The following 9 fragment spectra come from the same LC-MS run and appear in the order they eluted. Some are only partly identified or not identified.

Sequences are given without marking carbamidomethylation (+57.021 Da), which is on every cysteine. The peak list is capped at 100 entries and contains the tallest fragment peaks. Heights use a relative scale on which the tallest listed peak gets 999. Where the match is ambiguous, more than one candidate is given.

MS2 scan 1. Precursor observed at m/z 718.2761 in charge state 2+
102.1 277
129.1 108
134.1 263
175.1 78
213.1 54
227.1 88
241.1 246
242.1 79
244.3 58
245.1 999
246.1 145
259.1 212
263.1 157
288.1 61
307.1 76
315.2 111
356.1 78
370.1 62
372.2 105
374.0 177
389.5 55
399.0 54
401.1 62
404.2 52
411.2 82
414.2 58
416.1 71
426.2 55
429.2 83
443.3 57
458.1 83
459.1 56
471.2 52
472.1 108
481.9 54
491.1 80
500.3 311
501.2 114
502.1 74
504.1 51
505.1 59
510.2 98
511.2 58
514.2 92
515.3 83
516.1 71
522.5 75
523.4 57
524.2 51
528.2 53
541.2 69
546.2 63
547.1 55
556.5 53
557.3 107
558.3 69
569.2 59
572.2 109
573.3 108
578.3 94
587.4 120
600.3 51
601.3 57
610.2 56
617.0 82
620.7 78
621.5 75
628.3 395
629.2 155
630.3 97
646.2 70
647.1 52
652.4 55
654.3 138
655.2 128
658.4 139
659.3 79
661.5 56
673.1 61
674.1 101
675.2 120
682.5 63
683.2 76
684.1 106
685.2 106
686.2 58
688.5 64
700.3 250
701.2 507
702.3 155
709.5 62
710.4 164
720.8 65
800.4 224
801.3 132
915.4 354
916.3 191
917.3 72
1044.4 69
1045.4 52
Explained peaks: 134.1 [y1 +D], 263.1 [y2 +E], 315.2 [b3 +KGQ[+0.9840]], 372.2 [b4 +G], 429.2 [b5 +G], 500.3 [b6 +A], 557.3 [b7 +G], 628.3 [b8 +A], 685.2 [b9 +G], 800.4 [b10 +D], 915.4 [b11 +D], 1044.4 [b12 +E], 587.4 [b13 2+ +E], 245.1 [y2-H2O], 411.2 [b5-H2O], 600.3 [a8], 501.2 [b6 isotope], 629.2 [b8 isotope], 686.2 [b9 isotope], 801.3 [b10 isotope], 916.3 [b11 isotope], 1045.4 [b12 isotope]
Sequence: KGQ[+0.9840]GGAGAGDDEEED
How sure: 0.95
Error: -0.4 ppm
Cleavages seen: 12 of 14
Taxon: Mus musculus

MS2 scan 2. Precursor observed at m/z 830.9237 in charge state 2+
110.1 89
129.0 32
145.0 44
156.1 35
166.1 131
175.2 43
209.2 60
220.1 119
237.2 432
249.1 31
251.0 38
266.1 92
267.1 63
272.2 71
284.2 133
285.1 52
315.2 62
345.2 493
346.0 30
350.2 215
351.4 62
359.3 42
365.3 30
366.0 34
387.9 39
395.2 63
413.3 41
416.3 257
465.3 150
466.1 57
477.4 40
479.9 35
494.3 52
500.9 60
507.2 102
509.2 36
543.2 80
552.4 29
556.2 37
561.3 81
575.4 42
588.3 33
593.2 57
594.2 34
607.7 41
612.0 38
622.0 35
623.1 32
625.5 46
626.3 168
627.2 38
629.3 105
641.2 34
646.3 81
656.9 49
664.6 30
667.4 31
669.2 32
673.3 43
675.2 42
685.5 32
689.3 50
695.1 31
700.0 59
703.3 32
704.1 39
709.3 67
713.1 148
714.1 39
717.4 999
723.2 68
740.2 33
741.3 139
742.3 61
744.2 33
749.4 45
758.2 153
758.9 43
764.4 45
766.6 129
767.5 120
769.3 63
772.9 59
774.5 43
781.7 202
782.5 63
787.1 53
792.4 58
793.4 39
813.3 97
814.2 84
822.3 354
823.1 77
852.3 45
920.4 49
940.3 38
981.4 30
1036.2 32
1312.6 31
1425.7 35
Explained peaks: 284.2 [y2 +HK], 413.3 [y3 +E], 626.3 [y5 +NV], 741.3 [y6 +N[+0.9840]], 713.1 [y12 2+], 781.7 [y13 2+ +H], 237.2 [b2 +VH], 350.2 [b3 +L], 465.3 [b4 +D], 792.4 [b7 +KAQ], 920.4 [b8 +Q], 266.1 [y2-H2O], 395.2 [y3-H2O], 494.3 [y4-H2O], 220.1 [b2-NH3], 646.3 [b6-H2O], 209.2 [a2], 764.4 [a7], 822.3 [precursor-H2O 2+], 110.1 [imm H], 466.1 [b4 isotope], 627.2 [y5 isotope], 742.3 [y6 isotope]
Sequence: VHLDKAQQN[+0.9840]NVEHK
How sure: 0.65
Next best: VHLDKAQQNN[+0.9840]VEHK (confidence 0.30)
The site of the modification is ambiguous.
Taxon: Mus musculus

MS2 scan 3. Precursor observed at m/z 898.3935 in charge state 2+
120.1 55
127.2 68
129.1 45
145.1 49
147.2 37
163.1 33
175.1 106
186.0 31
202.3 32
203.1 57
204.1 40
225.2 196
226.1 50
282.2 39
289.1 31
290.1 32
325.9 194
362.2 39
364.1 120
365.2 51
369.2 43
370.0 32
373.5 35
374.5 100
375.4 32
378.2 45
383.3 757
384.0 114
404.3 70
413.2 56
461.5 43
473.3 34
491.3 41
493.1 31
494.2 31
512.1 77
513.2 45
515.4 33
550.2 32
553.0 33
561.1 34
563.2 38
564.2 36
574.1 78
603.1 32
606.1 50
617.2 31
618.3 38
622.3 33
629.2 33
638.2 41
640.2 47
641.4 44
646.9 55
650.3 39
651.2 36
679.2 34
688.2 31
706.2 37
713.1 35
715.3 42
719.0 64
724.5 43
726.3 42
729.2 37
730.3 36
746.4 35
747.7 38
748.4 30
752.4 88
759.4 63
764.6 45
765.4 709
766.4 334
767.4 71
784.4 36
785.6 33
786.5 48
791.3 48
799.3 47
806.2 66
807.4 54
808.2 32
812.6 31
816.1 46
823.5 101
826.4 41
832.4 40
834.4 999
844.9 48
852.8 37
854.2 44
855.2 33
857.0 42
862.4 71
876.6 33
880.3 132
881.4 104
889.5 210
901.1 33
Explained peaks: 147.2 [y1 +K], 364.1 [y3 +CG], 225.2 [b2 +SH], 325.9 [b3 +T], 383.3 [b4 +G], 640.2 [b6 +EK], 494.2 [b5-H2O], 622.3 [b6-H2O]
Sequence: SHTGEKPYECIECGK via the M+1 peak
How sure: 0.98
Cleavages seen: 6 of 14
Taxon: Mus musculus

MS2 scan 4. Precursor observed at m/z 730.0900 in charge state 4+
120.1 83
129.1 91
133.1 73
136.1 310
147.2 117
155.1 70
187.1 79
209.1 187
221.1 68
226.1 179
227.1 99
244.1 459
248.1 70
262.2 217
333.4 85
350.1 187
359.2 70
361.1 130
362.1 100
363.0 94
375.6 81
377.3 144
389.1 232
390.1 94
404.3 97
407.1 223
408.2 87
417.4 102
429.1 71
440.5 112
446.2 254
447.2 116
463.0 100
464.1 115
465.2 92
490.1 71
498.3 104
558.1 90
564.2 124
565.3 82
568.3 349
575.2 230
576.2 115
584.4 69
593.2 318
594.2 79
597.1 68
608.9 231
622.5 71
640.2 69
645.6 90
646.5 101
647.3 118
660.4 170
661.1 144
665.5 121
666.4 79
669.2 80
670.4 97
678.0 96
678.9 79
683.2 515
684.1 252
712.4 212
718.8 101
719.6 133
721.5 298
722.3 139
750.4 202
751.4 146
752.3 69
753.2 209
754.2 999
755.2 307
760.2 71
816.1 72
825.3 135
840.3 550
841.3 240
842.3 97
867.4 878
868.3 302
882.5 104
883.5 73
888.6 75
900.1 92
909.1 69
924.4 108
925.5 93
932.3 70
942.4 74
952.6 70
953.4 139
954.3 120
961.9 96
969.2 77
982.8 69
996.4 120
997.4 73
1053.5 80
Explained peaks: 262.2 [y2 +SR], 593.2 [y5 +SED], 753.2 [y6 +C], 840.3 [y7 +S], 953.4 [y8 +L], 882.5 [y15 2+], 961.9 [y17 2+ +AS], 209.1 [b2 +AH], 564.2 [b6], 825.3 [b8 +TC], 924.4 [b9 +V], 498.3 [b10 2+ +A], 816.1 [b16 2+], 244.1 [y2-H2O], 359.2 [y3-H2O], 575.2 [y5-H2O], 952.6 [y17-H2O 2+], 647.3 [b7-H2O], 377.3 [y3 or y6 2+], 120.1 [imm F], 594.2 [y5 isotope], 841.3 [y7 isotope]
Sequence: AHAGQVTCVAASPHKDSVFLSCSEDSR via the M+1 peak
How sure: 0.99
Cleavages seen: 12 of 26
Taxon: Mus musculus

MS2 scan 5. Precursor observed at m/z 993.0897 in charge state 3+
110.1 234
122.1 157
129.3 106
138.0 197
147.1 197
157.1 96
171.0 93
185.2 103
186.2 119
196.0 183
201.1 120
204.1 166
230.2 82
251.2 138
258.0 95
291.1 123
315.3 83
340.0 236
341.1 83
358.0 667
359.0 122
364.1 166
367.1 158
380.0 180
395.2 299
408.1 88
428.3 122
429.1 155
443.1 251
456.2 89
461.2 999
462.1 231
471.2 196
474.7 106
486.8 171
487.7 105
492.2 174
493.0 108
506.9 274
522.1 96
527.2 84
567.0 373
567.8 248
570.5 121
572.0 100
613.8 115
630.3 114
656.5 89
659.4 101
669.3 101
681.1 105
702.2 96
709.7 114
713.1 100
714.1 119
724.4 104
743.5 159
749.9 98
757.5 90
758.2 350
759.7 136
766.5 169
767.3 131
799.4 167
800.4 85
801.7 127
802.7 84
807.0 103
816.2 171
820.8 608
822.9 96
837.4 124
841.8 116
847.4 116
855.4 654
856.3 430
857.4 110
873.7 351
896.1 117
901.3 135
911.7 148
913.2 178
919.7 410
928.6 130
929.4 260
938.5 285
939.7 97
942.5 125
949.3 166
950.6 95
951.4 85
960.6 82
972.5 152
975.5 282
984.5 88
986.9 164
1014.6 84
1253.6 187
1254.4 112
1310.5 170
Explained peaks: 147.1 [y1 +K], 204.1 [y2 +G], 364.1 [y3 +C], 461.2 [y4 +P], 758.2 [y7 +PAE], 855.4 [y8 +P], 942.5 [y9 +S], 1253.6 [y22 2+], 919.7 [y24 3+ +HL], 358.0 [b3 +GYH], 471.2 [b4 +L], 766.5 [b13 2+], 837.4 [y8-H2O], 659.4 [b11 2+ or y17 3+], 873.7 [b15 2+ or y23 3+], 986.9 [precursor-H2O 3+], 110.1 [imm H], 359.0 [b3 isotope], 462.1 [y4 isotope], 856.3 [y8 isotope]
Sequence: GYHLNEEGTRCVDVDECSPPAEPCGK via the M+1 peak
How sure: 0.98
Cleavages seen: 11 of 25
Taxon: Mus musculus

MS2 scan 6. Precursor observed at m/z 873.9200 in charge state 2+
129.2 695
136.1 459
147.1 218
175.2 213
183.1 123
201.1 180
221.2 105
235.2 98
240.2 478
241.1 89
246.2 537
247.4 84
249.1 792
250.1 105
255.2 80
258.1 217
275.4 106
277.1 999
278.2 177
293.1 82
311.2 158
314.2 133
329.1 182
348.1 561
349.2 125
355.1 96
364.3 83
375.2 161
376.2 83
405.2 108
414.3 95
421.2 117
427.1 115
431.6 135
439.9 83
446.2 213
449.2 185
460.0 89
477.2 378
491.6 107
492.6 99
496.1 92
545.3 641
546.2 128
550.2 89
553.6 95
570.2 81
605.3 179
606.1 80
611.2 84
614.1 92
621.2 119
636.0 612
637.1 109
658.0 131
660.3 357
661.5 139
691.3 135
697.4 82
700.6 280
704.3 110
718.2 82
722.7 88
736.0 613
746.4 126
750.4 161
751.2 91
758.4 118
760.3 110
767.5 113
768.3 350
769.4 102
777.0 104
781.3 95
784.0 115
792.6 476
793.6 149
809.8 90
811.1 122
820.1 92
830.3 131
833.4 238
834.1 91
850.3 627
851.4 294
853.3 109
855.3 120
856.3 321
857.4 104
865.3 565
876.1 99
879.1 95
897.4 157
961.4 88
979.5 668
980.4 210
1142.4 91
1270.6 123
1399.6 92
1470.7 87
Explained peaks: 175.2 [y1 +R], 246.2 [y2 +A], 375.2 [y3 +E], 446.2 [y4 +A], 545.3 [y5 +V], 660.3 [y6 +D], 850.3 [y7 +W[+3.9949]], 979.5 [y8 +E], 1142.4 [y9 +Y], 1270.6 [y10 +K], 636.0 [y10 2+], 1399.6 [y11 +E], 1470.7 [y12 +A], 736.0 [y12 2+], 792.6 [y13 2+ +L], 277.1 [b2 +YL], 348.1 [b3 +A], 477.2 [b4 +E], 605.3 [b5 +K], 768.3 [b6 +Y], 897.4 [b7 +E], 833.4 [y7-NH3], 961.4 [y8-H2O], 750.4 [b6-H2O], 249.1 [a2], 449.2 [a4], 865.3 [precursor-H2O 2+], 546.2 [y5 isotope], 606.1 [b5 isotope], 751.2 [b6-H2O isotope], 769.4 [b6 isotope], 851.4 [y7 isotope], 980.4 [y8 isotope]
Sequence: YLAEKYEW[+3.9949]DVAEAR
How sure: 0.90
Error: -0.4 ppm
Cleavages seen: 13 of 13
Taxon: Mus musculus

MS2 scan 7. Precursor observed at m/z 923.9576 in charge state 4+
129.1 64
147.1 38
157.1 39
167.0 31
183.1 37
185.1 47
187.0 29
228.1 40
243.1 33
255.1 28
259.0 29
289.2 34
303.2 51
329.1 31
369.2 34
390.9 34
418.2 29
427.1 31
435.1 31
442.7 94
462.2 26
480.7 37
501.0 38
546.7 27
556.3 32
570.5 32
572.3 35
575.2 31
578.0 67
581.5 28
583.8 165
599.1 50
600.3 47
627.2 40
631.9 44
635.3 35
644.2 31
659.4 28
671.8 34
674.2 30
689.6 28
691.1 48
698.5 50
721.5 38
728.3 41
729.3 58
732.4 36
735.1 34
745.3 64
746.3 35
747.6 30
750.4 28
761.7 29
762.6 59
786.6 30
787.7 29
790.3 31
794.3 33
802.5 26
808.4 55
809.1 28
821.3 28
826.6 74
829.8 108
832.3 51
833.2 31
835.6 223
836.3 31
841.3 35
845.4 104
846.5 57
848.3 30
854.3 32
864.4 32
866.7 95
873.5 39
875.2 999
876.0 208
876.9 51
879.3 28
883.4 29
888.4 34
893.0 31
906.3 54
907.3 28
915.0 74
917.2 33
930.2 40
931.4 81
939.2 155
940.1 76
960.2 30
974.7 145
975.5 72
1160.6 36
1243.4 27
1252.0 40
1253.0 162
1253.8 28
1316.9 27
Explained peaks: 786.6 [y6], 883.4 [y7 +P], 442.7 [y7 2+], 875.2 [y14 2+], 939.2 [y15 2+ +Q], 974.7 [y16 2+ +A], 835.6 [y21 3+], 228.1 [b2 +VK], 462.2 [b4 +FS], 745.3 [b7 +PSV], 802.5 [b8 +G], 931.4 [b9 +E], 746.3 [b7 isotope]
Sequence: VKFSPSVGEEEPSLEEAQPQQQQQQPMNIRPR via the M+1 peak
How sure: 0.85
Next best: other (confidence 0.15)
Cleavages seen: 11 of 31
Taxon: Mus musculus

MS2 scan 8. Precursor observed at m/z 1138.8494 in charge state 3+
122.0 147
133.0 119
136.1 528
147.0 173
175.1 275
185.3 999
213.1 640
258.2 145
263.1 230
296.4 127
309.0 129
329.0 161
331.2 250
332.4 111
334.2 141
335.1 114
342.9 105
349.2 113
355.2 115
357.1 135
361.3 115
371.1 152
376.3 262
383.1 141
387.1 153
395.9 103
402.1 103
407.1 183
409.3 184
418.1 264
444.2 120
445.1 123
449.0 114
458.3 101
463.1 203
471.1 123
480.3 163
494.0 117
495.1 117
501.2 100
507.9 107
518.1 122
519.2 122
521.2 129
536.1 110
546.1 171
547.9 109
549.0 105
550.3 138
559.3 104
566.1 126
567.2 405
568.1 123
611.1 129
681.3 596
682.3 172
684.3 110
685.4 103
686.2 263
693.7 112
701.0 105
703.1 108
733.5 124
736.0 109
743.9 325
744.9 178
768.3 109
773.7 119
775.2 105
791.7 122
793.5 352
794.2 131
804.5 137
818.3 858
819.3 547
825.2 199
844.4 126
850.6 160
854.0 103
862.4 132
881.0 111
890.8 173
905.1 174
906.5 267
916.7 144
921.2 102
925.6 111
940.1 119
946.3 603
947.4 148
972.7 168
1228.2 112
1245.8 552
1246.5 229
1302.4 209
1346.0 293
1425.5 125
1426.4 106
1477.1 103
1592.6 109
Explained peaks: 175.1 [y1 +R], 480.3 [y4 +GTF], 567.2 [y5 +S], 681.3 [y6 +N], 818.3 [y7 +H], 946.3 [y8 +Q], 743.9 [y13 2+], 793.5 [y14 2+ +V], 972.7 [y17 2+ +NED], 1245.8 [y21 2+], 1346.0 [y23 2+ +SL], 1425.5 [y24 2+ +C], 213.1 [b2 +LV], 463.1 [b4 +YS], 185.3 [a2], 136.1 [imm Y], 568.1 [y5 isotope], 682.3 [y6 isotope], 819.3 [y7 isotope], 947.4 [y8 isotope]
Sequence: LVYSTCSLCQEENEDVVQEALQHNSGTFR via the M+1 peak
How sure: 0.85
Next best: other (confidence 0.15)
Cleavages seen: 14 of 28
Taxon: Mus musculus

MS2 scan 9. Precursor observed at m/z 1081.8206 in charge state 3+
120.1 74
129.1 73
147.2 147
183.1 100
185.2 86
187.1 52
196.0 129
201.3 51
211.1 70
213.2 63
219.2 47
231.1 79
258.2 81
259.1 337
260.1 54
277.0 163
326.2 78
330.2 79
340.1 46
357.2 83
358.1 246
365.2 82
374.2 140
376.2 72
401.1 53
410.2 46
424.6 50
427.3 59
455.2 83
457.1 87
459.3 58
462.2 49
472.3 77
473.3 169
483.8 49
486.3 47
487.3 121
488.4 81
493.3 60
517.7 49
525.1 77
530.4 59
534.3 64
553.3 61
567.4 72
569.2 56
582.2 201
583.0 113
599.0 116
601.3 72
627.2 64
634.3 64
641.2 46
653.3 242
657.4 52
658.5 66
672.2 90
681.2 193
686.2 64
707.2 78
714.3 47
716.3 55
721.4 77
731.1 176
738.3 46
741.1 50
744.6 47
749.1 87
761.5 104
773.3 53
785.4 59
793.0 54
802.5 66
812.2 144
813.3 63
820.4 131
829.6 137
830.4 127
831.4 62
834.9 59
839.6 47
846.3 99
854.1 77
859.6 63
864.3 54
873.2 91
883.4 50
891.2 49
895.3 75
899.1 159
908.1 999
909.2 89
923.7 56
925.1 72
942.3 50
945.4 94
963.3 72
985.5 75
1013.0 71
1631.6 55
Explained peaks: 147.2 [y1 +K], 365.2 [y3 +FA], 183.1 [y3 2+], 785.4 [y6 +EYK], 985.5 [y8 +LS], 859.6 [y14 2+], 908.1 [y15 2+ +P], 1013.0 [y17 2+ +PL], 277.0 [b2 +EM[+15.9949]], 376.2 [b3 +V], 634.3 [b5 +EE], 749.1 [b6 +D], 963.3 [b8 +VD], 129.1 [y1-H2O], 899.1 [y15-H2O 2+], 259.1 [b2-H2O], 358.1 [b3-H2O], 487.3 [b4-H2O], 945.4 [b8-H2O], 731.1 [b6-H2O or y19-H2O 3+], 120.1 [imm F]
Sequence: EM[+15.9949]VEEDVDAALPLPDEDEEDLSEYKFAK via the M+1 peak
How sure: 0.90
Cleavages seen: 12 of 27
Taxon: Mus musculus

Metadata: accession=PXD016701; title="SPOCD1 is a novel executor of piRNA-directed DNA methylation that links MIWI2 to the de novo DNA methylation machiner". The specimen is from Mus musculus. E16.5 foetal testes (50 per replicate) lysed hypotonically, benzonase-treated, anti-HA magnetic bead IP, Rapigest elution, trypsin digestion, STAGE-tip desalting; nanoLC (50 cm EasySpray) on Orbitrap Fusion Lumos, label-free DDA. Proteolysis was carried out with trypsin. Instrument: Orbitrap Fusion Lumos; fragmentation: HCD. Fragment tolerance: 0.5 m/z.